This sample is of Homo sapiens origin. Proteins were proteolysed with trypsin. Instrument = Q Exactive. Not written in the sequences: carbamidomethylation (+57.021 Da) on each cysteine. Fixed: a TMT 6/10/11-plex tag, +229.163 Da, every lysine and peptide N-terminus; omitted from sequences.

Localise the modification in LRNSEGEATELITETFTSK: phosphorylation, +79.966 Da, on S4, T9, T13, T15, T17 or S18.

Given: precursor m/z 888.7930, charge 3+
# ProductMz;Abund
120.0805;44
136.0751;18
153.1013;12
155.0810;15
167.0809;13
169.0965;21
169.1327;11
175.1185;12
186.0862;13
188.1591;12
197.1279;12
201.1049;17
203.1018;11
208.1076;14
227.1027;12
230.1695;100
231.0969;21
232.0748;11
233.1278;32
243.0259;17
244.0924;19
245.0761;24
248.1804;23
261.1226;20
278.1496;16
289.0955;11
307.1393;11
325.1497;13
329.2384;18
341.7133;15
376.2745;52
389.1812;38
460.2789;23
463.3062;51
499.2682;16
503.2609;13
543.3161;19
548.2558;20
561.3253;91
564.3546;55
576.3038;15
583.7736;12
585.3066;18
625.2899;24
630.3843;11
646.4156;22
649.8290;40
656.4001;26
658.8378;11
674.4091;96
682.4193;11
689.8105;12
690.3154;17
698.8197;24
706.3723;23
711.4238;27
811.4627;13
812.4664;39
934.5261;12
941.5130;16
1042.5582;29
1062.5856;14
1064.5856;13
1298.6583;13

S4, not T9, is consistent with b7++ at 548.2558 and b8++ at 583.7736. It is S4, and not T13, that fits b7++ at 548.2558, b10++ at 698.8197 and y7 at 1042.5582. Agreement with b10++ at 698.8197, y5 at 812.4664 and y7 at 1042.5582 is found for S4 but not for T15. The modification lies on S4, hence LRNS(ph)EGEATELITETFTSK.

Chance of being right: 0.99
Explained peaks: 120.0805 [immonium F]; 230.1695 [intact tag]; 341.7133 [b4-H3PO4++]; 376.2745 [y1]; 463.3062 [y2]; 499.2682 [b7-H3PO4++]; 548.2558 [b7++]; 564.3546 [y3]; 583.7736 [b8++]; 585.3066 [b9-H3PO4++]; 625.2899 [b9-H2O++]; 649.8290 [b10-H3PO4++]; 682.4193 [b4-H3PO4]; 689.8105 [b10-H2O++]; 690.3154 [b10-H2O++ isotope]; 698.8197 [b10++]; 706.3723 [b11-H3PO4++]; 711.4238 [y4]; 811.4627 [b5-H3PO4]; 812.4664 [y5]; 941.5130 [y6]; 1042.5582 [y7]; 1298.6583 [b10-H3PO4]